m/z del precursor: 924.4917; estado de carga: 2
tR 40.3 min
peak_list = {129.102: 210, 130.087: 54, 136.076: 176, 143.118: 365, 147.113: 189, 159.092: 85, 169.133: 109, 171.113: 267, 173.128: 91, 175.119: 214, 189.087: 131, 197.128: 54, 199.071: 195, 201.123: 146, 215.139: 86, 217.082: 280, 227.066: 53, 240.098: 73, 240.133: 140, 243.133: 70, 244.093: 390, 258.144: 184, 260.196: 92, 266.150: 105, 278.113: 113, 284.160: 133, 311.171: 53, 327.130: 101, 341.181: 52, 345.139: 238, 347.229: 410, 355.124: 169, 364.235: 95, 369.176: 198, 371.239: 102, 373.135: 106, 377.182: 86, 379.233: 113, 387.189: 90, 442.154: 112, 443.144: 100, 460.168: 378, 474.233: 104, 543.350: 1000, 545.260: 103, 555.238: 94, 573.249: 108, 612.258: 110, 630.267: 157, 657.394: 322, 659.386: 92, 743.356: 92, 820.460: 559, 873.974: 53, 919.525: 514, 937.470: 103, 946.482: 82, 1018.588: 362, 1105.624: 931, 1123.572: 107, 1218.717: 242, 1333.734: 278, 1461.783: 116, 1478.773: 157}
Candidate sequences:
* GISEQDISVVYNPVSIK	high, 99%
Modified residues: none
Precursor mass error: +0.7 ppm
Explained intensity: 83%
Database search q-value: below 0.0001
Measured neutral mass: 1846.969 Da
Order not fixed by the main ion series: G1-I2, P13-V14
Labelled peaks: 147.11 -> y1, 260.20 -> y2, 347.23 -> y3, 543.35 -> y5, 657.39 -> y6, 820.46 -> y7, 919.53 -> y8, 1018.59 -> y9, 1105.62 -> y10, 1218.72 -> y11, 1333.73 -> y12, 1461.78 -> y13, 171.11 -> b2, 258.14 -> b3, 387.19 -> b4, 630.27 -> b6, 743.36 -> b7, 129.10 -> y1-H2O, 130.09 -> y1-NH3, 240.13 -> b3-H2O, 369.18 -> b4-H2O, 612.26 -> b6-H2O, 143.12 -> a2, 169.13 -> PV-CO internal, 173.13 -> IS-CO internal, 189.09 -> SE-CO internal, 197.13 -> PV internal, 199.07 -> SE-H2O internal, 201.12 -> IS internal, 217.08 -> SE internal, 244.09 -> QD internal, 266.15 -> PVS-H2O internal, 278.11 -> YN internal, 284.16 -> PVS internal, 311.17 -> NPV internal, 327.13 -> SEQ-H2O internal, 345.14 -> SEQ internal, 355.12 -> EQD-H2O internal, 373.14 -> EQD internal, 377.18 -> VYN internal, 460.17 -> SEQD internal, 474.23 -> VYNP internal, 136.08 -> Imm-Y

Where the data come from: Sampled organism(s): Salmonella enterica subsp. enterica serovar Cerro. Sample details: strain: Cerro 87; material: cell lysate pull-down; medium: LB; treatment: PT-modified DNA probe B12 pull-down. The proteins were cleaved with trypsin. Acquired on Q Exactive.